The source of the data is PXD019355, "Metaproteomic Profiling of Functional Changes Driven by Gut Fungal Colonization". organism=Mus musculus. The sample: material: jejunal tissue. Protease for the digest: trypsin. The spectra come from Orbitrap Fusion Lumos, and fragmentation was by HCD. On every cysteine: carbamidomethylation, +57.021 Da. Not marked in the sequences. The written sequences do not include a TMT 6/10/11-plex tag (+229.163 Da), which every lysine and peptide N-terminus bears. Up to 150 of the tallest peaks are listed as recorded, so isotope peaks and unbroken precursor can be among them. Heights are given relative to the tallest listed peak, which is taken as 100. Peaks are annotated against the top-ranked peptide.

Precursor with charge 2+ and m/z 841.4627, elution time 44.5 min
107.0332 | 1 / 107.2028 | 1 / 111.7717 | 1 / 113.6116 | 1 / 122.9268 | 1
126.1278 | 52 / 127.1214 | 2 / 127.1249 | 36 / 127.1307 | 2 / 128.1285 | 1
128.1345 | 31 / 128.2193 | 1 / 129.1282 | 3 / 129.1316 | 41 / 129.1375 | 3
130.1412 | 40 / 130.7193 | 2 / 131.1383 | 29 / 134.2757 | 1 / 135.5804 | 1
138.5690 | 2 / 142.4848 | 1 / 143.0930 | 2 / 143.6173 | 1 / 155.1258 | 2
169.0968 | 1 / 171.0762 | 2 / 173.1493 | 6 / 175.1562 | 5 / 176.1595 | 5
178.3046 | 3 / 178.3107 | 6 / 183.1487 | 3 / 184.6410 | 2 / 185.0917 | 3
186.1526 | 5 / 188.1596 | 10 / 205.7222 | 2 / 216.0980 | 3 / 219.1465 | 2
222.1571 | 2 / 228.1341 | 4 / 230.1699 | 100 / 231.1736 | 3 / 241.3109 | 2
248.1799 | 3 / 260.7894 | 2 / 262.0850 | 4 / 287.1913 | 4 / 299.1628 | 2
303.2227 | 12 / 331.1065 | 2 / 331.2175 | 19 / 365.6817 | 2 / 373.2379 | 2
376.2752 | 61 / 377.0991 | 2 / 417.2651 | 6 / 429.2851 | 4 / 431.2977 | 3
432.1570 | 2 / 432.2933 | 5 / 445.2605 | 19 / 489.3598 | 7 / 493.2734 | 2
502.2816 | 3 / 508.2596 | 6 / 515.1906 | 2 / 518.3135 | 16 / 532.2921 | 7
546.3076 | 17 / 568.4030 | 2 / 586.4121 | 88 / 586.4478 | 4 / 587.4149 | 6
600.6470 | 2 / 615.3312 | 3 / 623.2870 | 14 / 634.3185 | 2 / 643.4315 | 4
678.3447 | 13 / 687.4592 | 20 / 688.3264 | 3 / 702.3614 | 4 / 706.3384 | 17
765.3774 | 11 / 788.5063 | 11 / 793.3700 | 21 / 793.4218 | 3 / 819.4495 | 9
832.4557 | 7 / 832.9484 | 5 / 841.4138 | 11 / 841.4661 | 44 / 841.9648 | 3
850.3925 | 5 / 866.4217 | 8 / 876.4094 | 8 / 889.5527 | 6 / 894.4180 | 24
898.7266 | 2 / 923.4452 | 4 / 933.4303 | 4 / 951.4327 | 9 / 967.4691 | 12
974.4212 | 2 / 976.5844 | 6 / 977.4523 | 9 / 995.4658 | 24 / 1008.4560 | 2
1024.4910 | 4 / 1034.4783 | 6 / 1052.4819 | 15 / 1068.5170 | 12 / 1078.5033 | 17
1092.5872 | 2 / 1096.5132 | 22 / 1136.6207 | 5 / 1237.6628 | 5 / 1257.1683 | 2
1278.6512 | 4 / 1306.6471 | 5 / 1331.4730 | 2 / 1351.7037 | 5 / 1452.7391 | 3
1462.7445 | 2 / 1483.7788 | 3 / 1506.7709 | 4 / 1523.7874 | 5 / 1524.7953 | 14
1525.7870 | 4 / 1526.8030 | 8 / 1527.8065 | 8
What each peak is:
mz,ion
376.2752,y1 +K
489.3598,y2 +L
586.4121,y3 +P
687.4592,y4 +T
788.5063,y5 +T
889.5527,y6 +T
976.5844,y7 +S
1136.6207,y8 +C
1237.6628,y9 +T
1351.7037,y10 +N
331.2175,b1 +T
445.2605,b2 +N
546.3076,b3 +T
706.3384,b4 +C
793.3700,b5 +S
894.4180,b6 +T
995.4658,b7 +T
1096.5132,b8 +T
1306.6471,b10 +PL
568.4030,y3-H2O
688.3264,b4-H2O
876.4094,b6-H2O
977.4523,b7-H2O
1078.5033,b8-H2O
303.2227,a1
417.2651,a2
518.3135,a3
678.3447,a4
765.3774,a5
866.4217,a6
967.4691,a7
1068.5170,a8
1278.6512,a10
832.4557,prec-H2O²⁺
841.4661,prec²⁺
216.0980,NT internal
262.0850,TC internal
230.1699,intact tag
126.1278,tag reporter
127.1214,tag reporter
127.1249,tag reporter
127.1307,tag reporter
128.1285,tag reporter
128.1345,tag reporter
129.1282,tag reporter
129.1316,tag reporter
129.1375,tag reporter
130.1412,tag reporter
131.1383,tag reporter
231.1736,intact tag M+1
587.4149,y3 M+1
841.9648,prec²⁺ M+1
Rank 1: TNTCSTTTPLK (high)
Chemical formula: C65[13C]8H126N16[15N]2O24S | Calculated mass: 1680.9122 Da | Error: -0.8 ppm | Bonds covered: 10 of 10 | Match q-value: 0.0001 | Source protein: EP1 (Lypd8l, Q6YI28) | Residues: 135-145 | Measured neutral mass: 1680.911 Da